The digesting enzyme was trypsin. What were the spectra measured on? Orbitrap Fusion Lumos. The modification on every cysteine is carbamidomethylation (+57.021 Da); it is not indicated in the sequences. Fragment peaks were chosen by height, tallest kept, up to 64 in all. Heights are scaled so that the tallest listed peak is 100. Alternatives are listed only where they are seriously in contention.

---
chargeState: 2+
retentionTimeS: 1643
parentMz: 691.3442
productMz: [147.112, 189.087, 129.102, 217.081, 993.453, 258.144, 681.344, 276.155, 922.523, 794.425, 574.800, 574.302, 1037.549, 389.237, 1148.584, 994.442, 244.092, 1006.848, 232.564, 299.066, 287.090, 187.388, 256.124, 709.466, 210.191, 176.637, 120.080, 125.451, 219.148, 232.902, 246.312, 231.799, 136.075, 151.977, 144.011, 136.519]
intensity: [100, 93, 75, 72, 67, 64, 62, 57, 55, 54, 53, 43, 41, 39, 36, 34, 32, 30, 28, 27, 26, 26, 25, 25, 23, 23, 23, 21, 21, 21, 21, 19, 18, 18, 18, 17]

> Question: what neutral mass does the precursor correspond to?
First m/z − 1.00728, then × 2: 1380.674 Da.

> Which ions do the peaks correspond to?
147.112 y1, 189.087 a2, 129.102 y1-18, 217.081 b2, 993.453 b8, 258.144 y2-18, 681.344 y5, 276.155 y2, 922.523 y7, 794.425 y6, 574.800 y9-18(2+) iso1, 574.302 y9-18(2+), 1037.549 y8, 389.237 y3, 1148.584 y9-17, 244.092 int QD, 136.075 imm Y

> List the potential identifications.
SEQDKIEYLEK
ID confidence: 0.99

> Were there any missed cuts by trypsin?
Yes, 1: after K5.

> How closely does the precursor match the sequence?
The calculated m/z comes out at 691.3459, for an error of -2.5 ppm.

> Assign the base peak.
The ion y1 accounts for m/z 147.112: the last residue (K), charge 1+.

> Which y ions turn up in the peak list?
y1, y2, y3, y5, y6, y7 and y8.